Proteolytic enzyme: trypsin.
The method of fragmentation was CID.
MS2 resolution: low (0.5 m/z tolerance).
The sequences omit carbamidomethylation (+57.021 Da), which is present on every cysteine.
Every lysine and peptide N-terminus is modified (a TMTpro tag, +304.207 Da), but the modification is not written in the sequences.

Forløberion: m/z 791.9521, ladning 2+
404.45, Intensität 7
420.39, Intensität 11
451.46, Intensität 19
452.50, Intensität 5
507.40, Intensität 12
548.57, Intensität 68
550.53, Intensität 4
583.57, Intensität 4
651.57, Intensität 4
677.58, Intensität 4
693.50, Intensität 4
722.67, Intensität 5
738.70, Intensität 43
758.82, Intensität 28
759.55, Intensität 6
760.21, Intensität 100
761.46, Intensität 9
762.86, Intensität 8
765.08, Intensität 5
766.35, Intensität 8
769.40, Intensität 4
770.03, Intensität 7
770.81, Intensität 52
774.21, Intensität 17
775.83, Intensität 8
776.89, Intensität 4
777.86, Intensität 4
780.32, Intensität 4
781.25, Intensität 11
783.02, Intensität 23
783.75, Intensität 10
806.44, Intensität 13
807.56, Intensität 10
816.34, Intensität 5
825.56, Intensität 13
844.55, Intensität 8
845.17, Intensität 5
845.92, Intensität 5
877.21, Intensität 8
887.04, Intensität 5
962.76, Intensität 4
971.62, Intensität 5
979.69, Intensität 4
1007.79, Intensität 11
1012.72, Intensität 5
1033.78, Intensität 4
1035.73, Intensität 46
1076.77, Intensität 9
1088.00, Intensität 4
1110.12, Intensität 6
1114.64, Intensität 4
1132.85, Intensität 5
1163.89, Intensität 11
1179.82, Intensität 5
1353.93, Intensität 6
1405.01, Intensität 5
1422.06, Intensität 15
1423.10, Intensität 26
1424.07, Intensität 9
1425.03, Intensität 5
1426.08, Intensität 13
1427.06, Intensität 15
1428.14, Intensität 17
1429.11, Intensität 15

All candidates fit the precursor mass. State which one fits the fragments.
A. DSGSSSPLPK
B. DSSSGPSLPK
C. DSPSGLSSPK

A, i.e. DSGSSSPLPK.

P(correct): 99%
Peak labels:
420.39: b1+
451.46: y1+
452.50: y1+ isotope
507.40: b2+
548.57: y2+
651.57: b4+
738.70: b5+
758.82: y4+
783.02: p-H2O++
825.56: b6+
1035.73: b8+
1076.77: y8+
1114.64: b9-H2O+
1132.85: b9+
1163.89: y9+